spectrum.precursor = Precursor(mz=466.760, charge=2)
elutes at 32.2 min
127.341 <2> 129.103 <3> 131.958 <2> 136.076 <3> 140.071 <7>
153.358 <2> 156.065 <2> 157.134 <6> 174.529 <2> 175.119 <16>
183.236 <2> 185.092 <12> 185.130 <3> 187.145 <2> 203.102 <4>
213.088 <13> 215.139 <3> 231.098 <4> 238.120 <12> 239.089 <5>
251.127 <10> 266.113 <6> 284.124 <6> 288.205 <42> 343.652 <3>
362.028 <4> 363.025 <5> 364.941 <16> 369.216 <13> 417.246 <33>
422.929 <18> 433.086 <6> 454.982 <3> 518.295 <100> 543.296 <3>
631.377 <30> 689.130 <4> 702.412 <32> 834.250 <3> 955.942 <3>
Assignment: ETALTELR, 0.90
Chemical formula: C39H69N11O15; Calculated monoisotopic mass: 931.4975 Da; Share of listed intensity explained: 66%; Backbone bonds with an ion: 6 of 7; Stretches of unproven order: E1-T2
Fragment ions:
157.134,internal-AL-CO
175.119,y1
185.130,internal-AL
187.145,internal-LT-CO
203.102,a2
213.088,b2-H2O
215.139,internal-LT
231.098,b2
284.124,b3-H2O
288.205,y2
417.246,y3
518.295,y4
631.377,y5
702.412,y6

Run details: This sample is of Homo sapiens origin. Proteins were subjected to digestion with trypsin. The fragmentation method was HCD.